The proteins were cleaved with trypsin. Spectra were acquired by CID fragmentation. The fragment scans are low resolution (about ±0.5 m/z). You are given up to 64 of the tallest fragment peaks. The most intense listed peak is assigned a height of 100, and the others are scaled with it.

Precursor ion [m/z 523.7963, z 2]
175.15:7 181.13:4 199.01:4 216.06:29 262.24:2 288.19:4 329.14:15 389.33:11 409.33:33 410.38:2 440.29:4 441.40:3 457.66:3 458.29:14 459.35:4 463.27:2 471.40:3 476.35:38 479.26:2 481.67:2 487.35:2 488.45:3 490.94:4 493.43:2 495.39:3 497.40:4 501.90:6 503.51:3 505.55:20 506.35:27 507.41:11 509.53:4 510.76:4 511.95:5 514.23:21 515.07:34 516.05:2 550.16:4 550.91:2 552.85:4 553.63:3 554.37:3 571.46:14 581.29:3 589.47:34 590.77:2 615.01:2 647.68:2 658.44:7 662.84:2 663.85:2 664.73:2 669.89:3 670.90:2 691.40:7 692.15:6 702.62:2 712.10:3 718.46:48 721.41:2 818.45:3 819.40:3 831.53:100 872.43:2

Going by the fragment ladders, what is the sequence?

Precursor m/z 523.7963 at 2+ works out to 1045.578 Da neutral mass.

y ladder from the C-terminus, baseline water + proton = 19.018:
y1 175.15: +156.13 = R
y2 288.19: +113.04 = L/I
y3 389.33: +101.14 = T
y4 476.35: +87.02 = S
y5 589.47: +113.12 = L/I
y6 718.46: +128.99 = E
y7 831.53: +113.07 = L/I
Difference between MH+ and the last y ion: 215.06 = tentatively K/Q + S, or N + T, order unknown

Series: b; read from: N-terminus; start: a proton (1.007):
b2 216.06: +215.05 = tentatively K/Q + S, or N + T, order unknown
b3 329.14: +113.08 = L/I
b4 458.29: +129.15 = E
b6 658.44: +200.15 = tentatively A + E, or C + P, or L/I + S, or T + V, order unknown
b8 872.43: +213.99 = tentatively D + V, or L/I + T, order unknown
From the last b ion to the whole peptide (MH+ - H2O): 156.14 = R

These steps get as far as <215.05>LELSTLR, leaving the gaps open. Read L as L or I.

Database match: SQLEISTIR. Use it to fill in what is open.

215.05 = SQ (calculated 215.091)
Calculated mass 1045.577 Da; observed 1045.578 Da.

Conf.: 99%
Assigned peaks: 175.15 y1, 216.06 b2, 288.19 y2, 329.14 b3, 389.33 y3, 440.29 b4-H2O, 458.29 b4, 476.35 y4, 515.07 precursor-H2O(2+), 554.37 b5-NH3, 571.46 b5 or y5-H2O, 589.47 y5, 658.44 b6, 718.46 y6, 831.53 y7, 872.43 b8